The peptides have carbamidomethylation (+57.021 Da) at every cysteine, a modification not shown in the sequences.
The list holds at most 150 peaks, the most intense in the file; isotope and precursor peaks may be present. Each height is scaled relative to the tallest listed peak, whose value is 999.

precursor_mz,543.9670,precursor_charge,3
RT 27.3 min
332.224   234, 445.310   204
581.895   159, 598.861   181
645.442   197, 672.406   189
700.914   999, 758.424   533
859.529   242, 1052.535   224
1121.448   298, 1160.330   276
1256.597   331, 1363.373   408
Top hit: NDGEQVKVDSLLGKK
ID confidence: 50%
Alternatives: NDGEQVKVDSLIGKK, probability 50%
Mass alone cannot separate the I and L versions.
Precursor neutral mass: 1628.879 Da
Ions assigned, taking the likeliest candidate:
332.224  y3
445.310  y4
598.861  y11-H2O++
645.442  y6
672.406  y12++
700.914  y13++
758.424  y14++
859.529  y8

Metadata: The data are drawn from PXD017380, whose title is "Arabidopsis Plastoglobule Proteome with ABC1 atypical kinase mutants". Sample species: Arabidopsis thaliana. Cleaved with trypsin. The instrument was Q Exactive.